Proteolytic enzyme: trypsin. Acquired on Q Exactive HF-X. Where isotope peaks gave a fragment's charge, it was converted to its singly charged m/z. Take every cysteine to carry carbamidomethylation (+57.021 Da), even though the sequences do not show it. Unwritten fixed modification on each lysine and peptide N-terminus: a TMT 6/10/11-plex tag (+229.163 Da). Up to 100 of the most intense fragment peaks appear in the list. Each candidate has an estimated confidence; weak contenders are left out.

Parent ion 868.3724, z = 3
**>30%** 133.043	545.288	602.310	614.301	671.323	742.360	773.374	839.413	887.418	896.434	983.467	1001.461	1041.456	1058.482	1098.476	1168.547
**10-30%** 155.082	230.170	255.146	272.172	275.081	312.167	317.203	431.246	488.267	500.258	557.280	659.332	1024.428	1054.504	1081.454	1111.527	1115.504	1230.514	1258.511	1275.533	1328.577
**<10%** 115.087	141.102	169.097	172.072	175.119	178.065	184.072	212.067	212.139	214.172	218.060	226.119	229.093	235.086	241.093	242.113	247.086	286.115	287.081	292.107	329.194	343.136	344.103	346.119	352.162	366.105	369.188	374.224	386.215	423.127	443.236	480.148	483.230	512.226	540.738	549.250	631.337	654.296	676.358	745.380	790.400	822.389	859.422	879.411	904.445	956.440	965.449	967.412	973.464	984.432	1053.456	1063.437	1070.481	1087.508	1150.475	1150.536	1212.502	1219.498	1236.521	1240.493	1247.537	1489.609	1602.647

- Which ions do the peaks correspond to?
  [(175.119, "y1"), (272.172, "y2"), (329.194, "y3"), (386.215, "y4"), (443.236, "y5"), (500.258, "y6"), (557.280, "y7"), (614.301, "y8"), (671.323, "y9"), (742.360, "y10"), (839.413, "y11"), (896.434, "y12"), (983.467, "y13"), (1054.504, "y14"), (1111.527, "y15"), (1168.547, "y16"), (1328.577, "y17"), (1602.647, "y20"), (317.203, "b1"), (374.224, "b2"), (431.246, "b3"), (488.267, "b4"), (545.288, "b5"), (602.310, "b6"), (659.332, "b7"), (773.374, "b8"), (887.418, "b9"), (1001.461, "b10"), (1058.482, "b11"), (1115.504, "b12"), (1275.533, "b13"), (255.146, "y2-17"), (312.167, "y3-17"), (369.188, "y4-17"), (483.230, "y6-17"), (654.296, "y9-17"), (822.389, "y11-17"), (879.411, "y12-17"), (965.449, "y13-18"), (1150.536, "y16-18"), (984.432, "b10-17"), (1041.456, "b11-17"), (1098.476, "b12-17"), (1258.511, "b13-17"), (631.337, "a7"), (745.380, "a8"), (859.422, "a9"), (973.464, "a10"), (1087.508, "a12"), (1247.537, "a13"), (141.102, "int PA-28"), (155.082, "int GP"), (169.097, "int PA"), (172.072, "int GN"), (218.060, "int GC"), (226.119, "int GPA"), (229.093, "int NN"), (242.113, "int SGP"), (275.081, "int GGC"), (286.115, "int GNN"), (343.136, "int NNN"), (346.119, "int CGGA"), (133.043, "imm. C(cam)"), (230.170, "cleaved tag")]

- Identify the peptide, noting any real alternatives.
  SGGGGGGNNNGGCCGGASGPAGGGGGGGPR
Conf.: 0.99

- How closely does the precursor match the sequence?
  Referenced to the computed m/z of 868.3722, the error is +0.2 ppm.